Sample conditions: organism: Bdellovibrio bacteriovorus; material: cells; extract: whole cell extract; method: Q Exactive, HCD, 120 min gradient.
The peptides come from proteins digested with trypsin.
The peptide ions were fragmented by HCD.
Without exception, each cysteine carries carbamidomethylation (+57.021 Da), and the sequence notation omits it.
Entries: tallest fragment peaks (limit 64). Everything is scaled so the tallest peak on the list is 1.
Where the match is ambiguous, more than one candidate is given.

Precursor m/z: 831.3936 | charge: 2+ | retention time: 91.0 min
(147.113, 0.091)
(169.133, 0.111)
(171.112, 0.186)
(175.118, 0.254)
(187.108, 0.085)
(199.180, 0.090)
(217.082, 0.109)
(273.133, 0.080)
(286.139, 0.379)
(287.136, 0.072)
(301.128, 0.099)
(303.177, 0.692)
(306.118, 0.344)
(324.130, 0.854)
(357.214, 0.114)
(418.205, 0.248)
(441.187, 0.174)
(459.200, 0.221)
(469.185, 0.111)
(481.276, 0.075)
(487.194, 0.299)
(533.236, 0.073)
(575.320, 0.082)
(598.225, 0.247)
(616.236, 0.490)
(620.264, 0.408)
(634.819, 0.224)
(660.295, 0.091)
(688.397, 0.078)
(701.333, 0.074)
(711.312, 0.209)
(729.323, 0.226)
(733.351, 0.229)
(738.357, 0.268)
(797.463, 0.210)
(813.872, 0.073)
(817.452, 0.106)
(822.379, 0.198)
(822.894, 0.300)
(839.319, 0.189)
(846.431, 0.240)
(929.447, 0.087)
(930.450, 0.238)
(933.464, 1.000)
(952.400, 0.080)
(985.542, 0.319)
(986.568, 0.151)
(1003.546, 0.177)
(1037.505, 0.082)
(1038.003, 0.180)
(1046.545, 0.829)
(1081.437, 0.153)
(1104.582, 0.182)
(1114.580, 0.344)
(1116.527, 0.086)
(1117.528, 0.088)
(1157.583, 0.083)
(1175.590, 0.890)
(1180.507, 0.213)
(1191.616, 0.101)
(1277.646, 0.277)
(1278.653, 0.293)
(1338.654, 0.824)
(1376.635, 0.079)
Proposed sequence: EGHYEISLLSDDGAR - secure
Modifications: none; Molecular formula: C70H108N20O27; Mass error: +2.0 ppm; Share of listed intensity explained: 61%; Source protein: PA14 domain-containing protein (B9G79_03450, A0A1Z3N5E0); Position in protein: 163-177; Species: Bdellovibrio bacteriovorus
Ions assigned:
175.118 → y_1+
273.133 → internal HY-CO
301.128 → internal HY
303.177 → y_3+
306.118 → b_3-H2O+
324.130 → b_3+
418.205 → y_4+
459.200 → a_4+
469.185 → b_4-H2O+
487.194 → b_4+
533.236 → y_5+
598.225 → b_5-H2O+
616.236 → b_5+
620.264 → y_6+
711.312 → b_6-H2O+
729.323 → b_6+
733.351 → y_7+
738.357 → y_13++
822.379 → prec-H2O++
846.431 → y_8+
933.464 → y_9+
1046.545 → y_10+
1157.583 → y_11-H2O+
1175.590 → y_11+
1338.654 → y_12+
Another precursor seems to contribute: VADVYESTGPNIIQR (2+, m/z 831.43): b_2+ 171.112, b_3+ 286.139, y_7+ 797.463, y_9+ 985.542, y_10+ 1114.580, y_11+ 1277.646